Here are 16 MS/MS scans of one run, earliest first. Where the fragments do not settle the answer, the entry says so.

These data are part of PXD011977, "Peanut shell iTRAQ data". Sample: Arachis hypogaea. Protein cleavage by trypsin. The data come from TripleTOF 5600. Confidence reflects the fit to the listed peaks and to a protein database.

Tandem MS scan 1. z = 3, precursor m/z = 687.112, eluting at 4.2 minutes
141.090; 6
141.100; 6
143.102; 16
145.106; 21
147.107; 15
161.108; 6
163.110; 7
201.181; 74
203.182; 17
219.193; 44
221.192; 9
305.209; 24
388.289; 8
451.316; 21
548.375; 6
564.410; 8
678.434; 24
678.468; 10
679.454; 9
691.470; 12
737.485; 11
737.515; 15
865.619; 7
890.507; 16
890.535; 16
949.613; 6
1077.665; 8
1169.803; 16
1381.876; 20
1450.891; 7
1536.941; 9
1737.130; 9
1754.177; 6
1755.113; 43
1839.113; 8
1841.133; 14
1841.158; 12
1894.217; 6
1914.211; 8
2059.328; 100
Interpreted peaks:
y1: 451.316
y2: 564.410
y3: 678.434
y5: 890.535
b1: 737.515
b2: 1169.803
b4: 1381.876
parent: 2059.328
intact tag: 305.209
Possible identities:
#1 [+304.2054]-K[+304.2054]K[+304.2054]PN[+0.9840]NIK[+304.2054] | 0.95
Molecular formula: C65[13C]28H163N23[15N]4O23
Measured neutral mass: 2058.314 Da
Stretches of unproven order: P3-N4

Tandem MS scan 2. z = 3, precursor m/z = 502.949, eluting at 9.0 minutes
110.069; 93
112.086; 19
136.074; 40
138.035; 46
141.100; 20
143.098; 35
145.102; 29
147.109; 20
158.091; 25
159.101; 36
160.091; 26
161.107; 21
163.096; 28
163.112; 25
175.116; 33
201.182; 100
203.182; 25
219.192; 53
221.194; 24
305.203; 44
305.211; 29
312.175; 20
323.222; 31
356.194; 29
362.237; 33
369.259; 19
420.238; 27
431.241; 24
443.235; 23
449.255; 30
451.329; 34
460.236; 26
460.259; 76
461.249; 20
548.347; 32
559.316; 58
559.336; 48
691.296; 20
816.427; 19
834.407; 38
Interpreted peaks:
y1: 175.116
y4: 460.259
y5: 559.316
b1: 362.237
y1-NH3: 158.091
y3-NH3: 356.194
b6-H2O: 816.427
immonium R-NH3: 112.086
intact tag: 305.211
Possible identities:
#1 [+304.2054]-GSVDGNLVSPTR picked at isotope +1 | 0.55
Measured neutral mass: 1505.825 Da (M+1 peak)

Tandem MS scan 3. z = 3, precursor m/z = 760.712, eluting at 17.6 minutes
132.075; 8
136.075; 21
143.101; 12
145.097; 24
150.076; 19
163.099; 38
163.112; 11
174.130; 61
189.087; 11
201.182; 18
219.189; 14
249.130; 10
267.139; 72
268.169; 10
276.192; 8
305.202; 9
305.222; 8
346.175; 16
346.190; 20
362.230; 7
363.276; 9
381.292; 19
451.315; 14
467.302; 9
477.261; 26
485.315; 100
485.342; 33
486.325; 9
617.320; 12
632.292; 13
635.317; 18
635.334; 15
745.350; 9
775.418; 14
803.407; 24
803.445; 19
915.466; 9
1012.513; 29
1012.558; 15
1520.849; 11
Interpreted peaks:
y3: 346.190
y7: 745.350
y9: 915.466
y10: 1012.513
b1: 362.230
b2: 477.261
b4: 635.334
b6: 803.407
b4-H2O: 617.320
a6: 775.418
immonium Y: 136.075
Possible identities:
#1 [+304.2054]-GN[+0.9840]GTPAYGSSAPGLLGNN[+0.9840]GNR | 0.85
Molecular formula: C88[13C]7H150N29[15N]O35
Measured neutral mass: 2279.114 Da
Stretches of unproven order: G3-T4, P5-A6, Y7-A11, G13-L14, L15-N18, G19-R21

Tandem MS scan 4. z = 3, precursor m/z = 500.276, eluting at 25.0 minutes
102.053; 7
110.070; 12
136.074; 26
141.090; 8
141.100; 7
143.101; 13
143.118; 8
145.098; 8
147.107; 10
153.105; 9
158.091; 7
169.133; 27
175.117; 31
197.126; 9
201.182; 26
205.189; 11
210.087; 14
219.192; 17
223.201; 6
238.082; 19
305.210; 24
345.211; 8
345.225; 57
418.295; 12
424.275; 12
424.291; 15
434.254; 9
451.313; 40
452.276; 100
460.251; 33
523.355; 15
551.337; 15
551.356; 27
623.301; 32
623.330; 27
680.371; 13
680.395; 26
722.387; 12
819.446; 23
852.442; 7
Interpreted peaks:
y1: 175.117
y3: 345.225
y4: 460.251
y6: 722.387
y7: 819.446
b1: 452.276
b2: 551.356
b3: 680.395
y1-NH3: 158.091
a1: 424.291
a2: 523.355
immonium Y: 136.074
Possible identities:
#1 [+304.2054]-FVEPVYN[+0.9840]AVR | 0.99
Molecular formula: C63[13C]7H107N16[15N]O19
Measured neutral mass: 1497.806 Da
Stretches of unproven order: V5-Y6, A8-V9

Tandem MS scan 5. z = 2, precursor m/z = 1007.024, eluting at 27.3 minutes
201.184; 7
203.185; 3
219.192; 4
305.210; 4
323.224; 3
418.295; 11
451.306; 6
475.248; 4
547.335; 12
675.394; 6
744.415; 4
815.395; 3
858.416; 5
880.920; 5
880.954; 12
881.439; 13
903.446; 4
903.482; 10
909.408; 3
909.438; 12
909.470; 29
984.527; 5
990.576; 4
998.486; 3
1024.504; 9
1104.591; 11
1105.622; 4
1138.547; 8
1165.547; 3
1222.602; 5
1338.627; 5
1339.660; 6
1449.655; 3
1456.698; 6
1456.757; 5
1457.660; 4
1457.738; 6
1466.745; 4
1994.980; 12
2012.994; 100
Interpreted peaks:
y9: 909.438
y13: 1338.627
b1: 418.295
b2: 547.335
b3: 675.394
b7: 1104.591
y14-NH3: 1449.655
b4-H2O: 744.415
parent-NH3^2+: 998.486
intact tag: 305.210
Possible identities:
#1 [+304.2054]-LEQSLNN[+0.9840]GEGFASSVR | 0.65
Measured neutral mass: 2012.033 Da

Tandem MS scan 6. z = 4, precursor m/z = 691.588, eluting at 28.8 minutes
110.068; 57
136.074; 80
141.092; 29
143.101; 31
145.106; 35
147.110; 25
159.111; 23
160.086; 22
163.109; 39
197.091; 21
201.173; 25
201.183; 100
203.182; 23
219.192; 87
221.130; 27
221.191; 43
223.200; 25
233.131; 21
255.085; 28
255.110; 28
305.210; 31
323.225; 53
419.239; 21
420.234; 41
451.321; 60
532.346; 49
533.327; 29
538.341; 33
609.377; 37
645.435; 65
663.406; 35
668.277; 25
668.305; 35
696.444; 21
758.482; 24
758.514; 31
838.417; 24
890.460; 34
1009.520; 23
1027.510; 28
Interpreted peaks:
y5: 668.305
y7: 838.417
b1: 420.234
b2: 533.327
b5: 890.460
b6: 1027.510
b6-H2O: 1009.520
immonium H: 110.068
immonium Y: 136.074
Possible identities:
#1 [+304.2054]-DLQNN[+0.9840]HHVAEIADYAVSEYNR | 0.35
#2 [+304.2054]-DLQN[+0.9840]NHHVAEIADYAVSEYNR | 0.25
Measured neutral mass: 2762.323 Da

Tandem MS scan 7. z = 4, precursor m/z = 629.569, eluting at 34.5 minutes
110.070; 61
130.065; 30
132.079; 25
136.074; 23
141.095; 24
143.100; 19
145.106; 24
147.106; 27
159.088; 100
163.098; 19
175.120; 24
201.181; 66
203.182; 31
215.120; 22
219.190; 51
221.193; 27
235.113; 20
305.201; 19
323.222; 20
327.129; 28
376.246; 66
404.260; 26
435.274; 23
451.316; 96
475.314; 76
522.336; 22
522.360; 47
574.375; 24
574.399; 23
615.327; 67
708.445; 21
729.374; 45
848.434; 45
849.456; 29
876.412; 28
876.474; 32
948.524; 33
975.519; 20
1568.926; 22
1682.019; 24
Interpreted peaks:
y1: 451.316
y2: 522.360
y3: 708.445
b5: 615.327
b6: 729.374
b8: 975.519
Possible identities:
#1 VFRPDNFVFGQSGAGNNWAK[+304.2054] | 0.90
Molecular formula: C108[13C]7H167N32[15N]O31
Measured neutral mass: 2514.247 Da
Stretches of unproven order: V1-D5, F7-V8, F9-N17

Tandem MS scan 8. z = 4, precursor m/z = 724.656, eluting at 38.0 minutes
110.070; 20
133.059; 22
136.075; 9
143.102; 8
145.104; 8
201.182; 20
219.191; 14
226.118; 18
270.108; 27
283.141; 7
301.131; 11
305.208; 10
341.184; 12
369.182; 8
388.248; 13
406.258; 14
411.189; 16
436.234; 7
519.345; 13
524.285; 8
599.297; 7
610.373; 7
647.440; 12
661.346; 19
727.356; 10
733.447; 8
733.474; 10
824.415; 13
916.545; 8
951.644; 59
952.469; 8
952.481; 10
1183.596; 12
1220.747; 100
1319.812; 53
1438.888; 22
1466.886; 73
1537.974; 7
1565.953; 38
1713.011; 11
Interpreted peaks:
y1: 133.059
y10: 1183.596
b1: 406.258
b2: 519.345
b3: 951.644
b6: 1220.747
b7: 1319.812
b8: 1466.886
b9: 1565.953
b10: 1713.011
a8: 1438.888
int(PQ): 226.118
int(PGD): 270.108
int(PQG): 283.141
int(HY): 301.131
int(PQGQL): 524.285
immonium H: 110.070
immonium Y: 136.075
Possible identities:
#1 [+304.2054]-TLK[+304.2054]PGDVFVFPQGQLHYQVN | 0.90
Molecular formula: C121[13C]14H207N33[15N]2O35
Measured neutral mass: 2894.595 Da
Specificity: one end was not made by the enzyme
Stretches of unproven order: P4-D6, P11-V19

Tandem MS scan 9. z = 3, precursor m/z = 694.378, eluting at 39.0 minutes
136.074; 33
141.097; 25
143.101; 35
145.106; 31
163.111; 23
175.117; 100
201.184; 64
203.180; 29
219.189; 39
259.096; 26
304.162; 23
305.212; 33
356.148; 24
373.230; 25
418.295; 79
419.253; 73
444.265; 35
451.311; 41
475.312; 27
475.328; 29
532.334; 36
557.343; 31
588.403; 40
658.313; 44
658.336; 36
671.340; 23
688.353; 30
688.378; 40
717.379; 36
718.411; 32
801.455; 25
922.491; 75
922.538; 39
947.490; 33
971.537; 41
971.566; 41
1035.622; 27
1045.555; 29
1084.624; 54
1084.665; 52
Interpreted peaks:
y1: 175.117
y5: 557.343
y6: 717.379
y9: 1045.555
b1: 419.253
b2: 532.334
b4: 718.411
b6: 922.491
parent-NH3^3+: 688.378
intact tag: 305.212
Possible identities:
#1 [+304.2054]-NLADFGIVTQC[+57.0215]IAPTR picked at isotope +1 | 0.99
Molecular formula: C84[13C]7H150N25[15N]O27S
Measured neutral mass: 2080.112 Da (M+1 peak)
Stretches of unproven order: A3-D4, F5-G6, V8-Q10, I12-T15

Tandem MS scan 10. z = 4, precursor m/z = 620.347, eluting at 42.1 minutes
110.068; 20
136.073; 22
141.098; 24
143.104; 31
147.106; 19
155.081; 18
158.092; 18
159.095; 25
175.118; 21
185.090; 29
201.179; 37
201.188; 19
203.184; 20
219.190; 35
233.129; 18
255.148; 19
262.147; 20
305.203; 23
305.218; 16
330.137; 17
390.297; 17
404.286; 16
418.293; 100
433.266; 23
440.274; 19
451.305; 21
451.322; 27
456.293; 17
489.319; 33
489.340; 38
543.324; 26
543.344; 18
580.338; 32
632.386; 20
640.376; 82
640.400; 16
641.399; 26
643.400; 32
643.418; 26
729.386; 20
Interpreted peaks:
y1: 175.118
y4: 456.293
y5: 543.324
y6: 640.376
b1: 418.293
b2: 489.340
b4: 643.400
y1-NH3: 158.092
y2-NH3: 255.148
a1: 390.297
immonium Y: 136.073
Possible identities:
#1 [+304.2054]-IAPGLASQFDSPYSVPSIAPR picked at isotope +1 | 0.80
Measured neutral mass: 2477.359 Da (M+1 peak)

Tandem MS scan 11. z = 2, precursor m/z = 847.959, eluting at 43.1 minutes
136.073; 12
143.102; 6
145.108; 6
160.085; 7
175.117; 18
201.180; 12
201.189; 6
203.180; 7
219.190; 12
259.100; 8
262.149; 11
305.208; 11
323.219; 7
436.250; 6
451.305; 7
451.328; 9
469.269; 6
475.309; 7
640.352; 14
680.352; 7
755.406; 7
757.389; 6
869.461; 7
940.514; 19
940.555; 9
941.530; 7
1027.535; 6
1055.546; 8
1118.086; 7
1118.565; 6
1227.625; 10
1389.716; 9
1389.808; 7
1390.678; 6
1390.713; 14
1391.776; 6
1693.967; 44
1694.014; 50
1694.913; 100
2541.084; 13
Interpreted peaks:
y1: 175.117
y8: 940.514
y9: 1055.546
y11: 1227.625
b3: 640.352
immonium Y: 136.073
intact tag: 305.208
Possible identities:
#1 [+304.2054]-YATN[+0.9840]AVTSFIFR | 0.70
Measured neutral mass: 1693.903 Da

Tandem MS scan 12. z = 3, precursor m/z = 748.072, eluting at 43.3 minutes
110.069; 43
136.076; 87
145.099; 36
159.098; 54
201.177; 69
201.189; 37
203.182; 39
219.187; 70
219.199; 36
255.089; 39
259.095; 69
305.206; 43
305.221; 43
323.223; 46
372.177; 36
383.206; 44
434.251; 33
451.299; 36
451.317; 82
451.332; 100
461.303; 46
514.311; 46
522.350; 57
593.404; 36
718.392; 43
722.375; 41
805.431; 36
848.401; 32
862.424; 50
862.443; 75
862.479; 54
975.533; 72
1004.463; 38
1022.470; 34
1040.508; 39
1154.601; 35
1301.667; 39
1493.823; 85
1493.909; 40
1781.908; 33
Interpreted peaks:
y4: 514.311
y6: 718.392
y7: 805.431
y8: 862.443
y9: 975.533
b5: 722.375
b9: 1040.508
b9-H2O: 1022.470
Possible identities:
#1 [+304.2054]-MGASASGSSLILGSGFPLER picked at isotope +1 | 0.90
Molecular formula: C90[13C]7H161N26[15N]O31S
Measured neutral mass: 2241.194 Da (M+1 peak)
Stretches of unproven order: M1-A5, S6-S9, G15-F16, P17-R20

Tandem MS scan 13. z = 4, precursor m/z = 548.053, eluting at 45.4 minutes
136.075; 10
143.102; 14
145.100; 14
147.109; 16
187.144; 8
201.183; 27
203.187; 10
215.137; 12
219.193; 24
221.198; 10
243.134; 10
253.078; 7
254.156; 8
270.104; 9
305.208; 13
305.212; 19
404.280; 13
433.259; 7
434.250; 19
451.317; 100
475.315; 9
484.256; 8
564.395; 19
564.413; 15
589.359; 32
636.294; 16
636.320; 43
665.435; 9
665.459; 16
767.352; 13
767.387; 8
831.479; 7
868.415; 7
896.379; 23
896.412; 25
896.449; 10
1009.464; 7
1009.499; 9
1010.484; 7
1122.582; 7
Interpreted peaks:
y1: 451.317
y2: 564.395
y3: 665.459
b1: 434.250
b3: 636.320
b4: 767.352
b5: 896.412
b6: 1009.464
b7: 1122.582
intact tag: 305.212
Possible identities:
#1 [+304.2054]-ESDMEILEGTITLK[+304.2054] picked at isotope +2 | 0.90
#2 [+304.2054]-ESDM[+15.9949]EIVEGTITLK[+304.2054] | 0.10
Molecular formula: C81[13C]14H163N21[15N]2O32S
Measured neutral mass: 2188.183 Da (M+2 peak)
Stretches of unproven order: S2-D3, E8-I11

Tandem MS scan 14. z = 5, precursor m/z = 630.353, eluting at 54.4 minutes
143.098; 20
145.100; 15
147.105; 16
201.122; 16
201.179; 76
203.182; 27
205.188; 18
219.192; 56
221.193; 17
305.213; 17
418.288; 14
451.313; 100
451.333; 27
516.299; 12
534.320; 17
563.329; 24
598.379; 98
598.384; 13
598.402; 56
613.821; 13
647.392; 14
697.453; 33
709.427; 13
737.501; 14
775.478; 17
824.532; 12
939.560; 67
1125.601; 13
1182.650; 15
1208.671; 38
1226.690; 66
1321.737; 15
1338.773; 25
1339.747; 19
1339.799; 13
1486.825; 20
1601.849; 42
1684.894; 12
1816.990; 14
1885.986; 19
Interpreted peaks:
y1: 451.313
y2: 598.384
y3: 697.453
b1: 737.501
b2: 824.532
b3: 939.560
b5^2+: 563.329
b6: 1226.690
b7: 1339.747
b8: 1486.825
b9: 1601.849
b11: 1816.990
b6-H2O: 1208.671
b7-H2O: 1321.737
b10-H2O: 1684.894
b12-H2O: 1885.986
int(SL): 201.122
Possible identities:
#1 [+304.2054]-K[+304.2054]SN[+0.9840]GETLFDTNSLFSSLVFK[+304.2054] | 0.98
Molecular formula: C122[13C]21H227N32[15N]3O43
Measured neutral mass: 3146.729 Da
Stretches of unproven order: G4-E5, T10-N11, S12-L17

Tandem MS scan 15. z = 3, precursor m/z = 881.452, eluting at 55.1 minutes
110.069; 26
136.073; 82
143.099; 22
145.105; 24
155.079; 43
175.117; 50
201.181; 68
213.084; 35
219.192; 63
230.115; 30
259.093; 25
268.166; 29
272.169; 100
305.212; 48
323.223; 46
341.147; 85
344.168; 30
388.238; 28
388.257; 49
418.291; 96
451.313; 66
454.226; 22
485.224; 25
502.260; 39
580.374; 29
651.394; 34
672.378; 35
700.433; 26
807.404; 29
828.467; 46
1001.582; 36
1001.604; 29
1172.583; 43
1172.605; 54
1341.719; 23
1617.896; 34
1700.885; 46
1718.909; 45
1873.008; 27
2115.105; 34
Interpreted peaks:
y1: 175.117
y4: 502.260
y6: 672.378
y8: 828.467
b1: 418.291
b4: 700.433
b8: 1172.583
int(GLP): 268.166
immonium Y: 136.073
intact tag: 305.212
Possible identities:
#1 [+304.2054]-LPNAPDMEIFSMYGVGLPTER picked at isotope +1 | 0.85
Molecular formula: C111[13C]7H185N28[15N]O35S2
Measured neutral mass: 2641.334 Da (M+1 peak)
Stretches of unproven order: P2-A4, P5-E8, I9-Y13, G14-V15, G16-L17, P18-E20

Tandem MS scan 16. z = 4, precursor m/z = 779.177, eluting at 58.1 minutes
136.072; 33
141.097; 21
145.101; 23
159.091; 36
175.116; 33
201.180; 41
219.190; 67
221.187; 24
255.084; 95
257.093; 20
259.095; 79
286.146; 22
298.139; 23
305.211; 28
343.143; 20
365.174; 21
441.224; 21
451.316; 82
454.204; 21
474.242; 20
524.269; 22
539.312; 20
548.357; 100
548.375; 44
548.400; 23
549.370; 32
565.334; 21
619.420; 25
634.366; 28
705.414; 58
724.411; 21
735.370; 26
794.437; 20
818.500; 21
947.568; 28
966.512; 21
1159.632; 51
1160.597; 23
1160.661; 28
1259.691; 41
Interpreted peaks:
y1: 451.316
y2: 548.375
y3: 619.420
b3: 634.366
b4: 705.414
b5: 818.500
b8-H2O: 1159.632
Possible identities:
#1 [+304.2054]-TVEAIEETVVAVSSTTEAEELAPK[+304.2054] picked at isotope +2 | 0.90
Molecular formula: C121[13C]14H227N31[15N]2O49
Measured neutral mass: 3112.679 Da (M+2 peak)
Stretches of unproven order: T1-E3, E6-L21